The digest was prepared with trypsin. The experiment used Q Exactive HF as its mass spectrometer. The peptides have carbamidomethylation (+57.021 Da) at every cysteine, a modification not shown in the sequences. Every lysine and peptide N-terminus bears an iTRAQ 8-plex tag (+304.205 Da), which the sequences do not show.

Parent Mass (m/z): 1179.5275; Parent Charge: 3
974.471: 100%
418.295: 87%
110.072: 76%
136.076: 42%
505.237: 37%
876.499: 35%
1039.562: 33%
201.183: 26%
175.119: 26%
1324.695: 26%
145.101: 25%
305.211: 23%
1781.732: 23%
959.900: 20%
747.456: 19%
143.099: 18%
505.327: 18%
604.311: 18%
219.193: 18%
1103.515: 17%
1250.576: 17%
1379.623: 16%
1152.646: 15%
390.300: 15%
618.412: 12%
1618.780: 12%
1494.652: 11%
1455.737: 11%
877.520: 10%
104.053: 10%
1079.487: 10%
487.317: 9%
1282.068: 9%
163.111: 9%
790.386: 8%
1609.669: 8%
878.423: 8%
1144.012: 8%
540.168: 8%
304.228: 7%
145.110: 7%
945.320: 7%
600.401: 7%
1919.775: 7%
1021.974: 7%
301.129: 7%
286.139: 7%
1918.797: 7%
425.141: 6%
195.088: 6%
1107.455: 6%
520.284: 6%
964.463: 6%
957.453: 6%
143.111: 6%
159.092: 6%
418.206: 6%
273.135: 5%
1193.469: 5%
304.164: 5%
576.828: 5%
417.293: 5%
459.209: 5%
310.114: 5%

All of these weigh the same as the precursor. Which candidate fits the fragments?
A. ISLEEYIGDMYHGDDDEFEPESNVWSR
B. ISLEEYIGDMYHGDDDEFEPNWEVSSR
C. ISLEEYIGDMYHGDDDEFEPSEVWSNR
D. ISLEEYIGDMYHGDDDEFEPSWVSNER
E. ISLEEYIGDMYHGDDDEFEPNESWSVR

Answer: D (ISLEEYIGDMYHGDDDEFEPSWVSNER). The matched b and y ions number 26 for A, 26 for B, 27 for C, 31 for D and 26 for E.

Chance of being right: 0.99
Assigned peaks: 104.053 = M immonium, 110.072 = H immonium, 136.076 = Y immonium, 159.092 = W immonium, 175.119 = y1, 195.088 = int. HG, 273.135 = int. YH-CO, 286.139 = int. IGD, 301.129 = int. YH, 304.164 = y2, 305.211 = tag ion, 310.114 = int. HGD, 390.300 = a1, 418.206 = y3, 418.295 = b1, 425.141 = int. HGDD, 459.209 = int. SLEE, 487.317 = b2-H2O, 505.237 = y4, 505.327 = b2, 600.401 = b3-H2O, 604.311 = y5, 618.412 = b3, 747.456 = b4, 790.386 = y6, 876.499 = b5, 878.423 = b12^2, 957.453 = y8-NH3, 959.900 = y16^2, 964.463 = b14^2, 974.471 = y8, 1021.974 = b15^2, 1039.562 = b6, 1079.487 = b16^2, 1103.515 = y9, 1144.012 = b17^2, 1152.646 = b7, 1250.576 = y10, 1282.068 = b19^2, 1324.695 = b9, 1379.623 = y11, 1455.737 = b10, 1494.652 = y12, 1609.669 = y13, 1618.780 = b11, 1781.732 = y15, 1918.797 = y16